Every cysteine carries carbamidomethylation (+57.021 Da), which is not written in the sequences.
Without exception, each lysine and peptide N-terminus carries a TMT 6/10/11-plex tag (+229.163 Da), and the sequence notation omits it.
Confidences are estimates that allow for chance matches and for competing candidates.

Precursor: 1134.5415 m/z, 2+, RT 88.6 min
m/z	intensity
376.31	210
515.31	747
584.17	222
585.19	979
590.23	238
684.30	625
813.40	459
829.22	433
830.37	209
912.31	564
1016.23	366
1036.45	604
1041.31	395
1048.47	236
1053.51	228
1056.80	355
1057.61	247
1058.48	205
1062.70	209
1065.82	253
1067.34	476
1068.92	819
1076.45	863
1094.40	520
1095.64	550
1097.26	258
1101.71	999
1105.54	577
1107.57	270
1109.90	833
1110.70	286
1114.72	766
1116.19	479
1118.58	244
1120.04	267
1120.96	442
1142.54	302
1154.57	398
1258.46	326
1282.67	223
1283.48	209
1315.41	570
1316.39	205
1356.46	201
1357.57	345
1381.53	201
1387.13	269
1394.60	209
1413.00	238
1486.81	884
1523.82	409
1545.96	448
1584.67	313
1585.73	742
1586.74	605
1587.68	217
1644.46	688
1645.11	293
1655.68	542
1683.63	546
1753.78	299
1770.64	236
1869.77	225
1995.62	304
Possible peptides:
  AVDS[+79.9663]SSEEIEVEVPVVDR, tentative
  AVDSSS[+79.9663]EEIEVEVPVVDR, speculative
  AVDSS[+79.9663]SEEIEVEVPVVDR, speculative
Positional isomers that this scan does not fully resolve.
Organism: Homo sapiens | Neutral mass: 2267.068 Da
Marked peaks for the leading candidate:
- b3, 515.31
- b4-98, 584.17
- y5, 585.19
- y6, 684.30
- y7, 813.40
- y8, 912.31
- b8-98, 1016.23
- y9, 1041.31
- y10, 1154.57
- b10-98, 1258.46
- b10, 1356.46
- b11-98, 1357.57
- y12-18, 1394.60
- b12, 1584.67
- b13-98, 1585.73
- y14, 1586.74
- y14 iso1, 1587.68
- y15-98, 1655.68
- b13, 1683.63
- y15, 1753.78
- y16-98, 1770.64
- y17-98, 1869.77

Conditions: Source organism: Homo sapiens. Conditions of this sample: strain: HEK293T; material: cells; extract: phosphopeptide enrichment (Fe-NTA); fraction: 2. Protein digestion was performed with trypsin. The instrument in this experiment was Orbitrap Fusion Lumos; ions were fragmented by CID. Fragment tolerance: 0.5 m/z.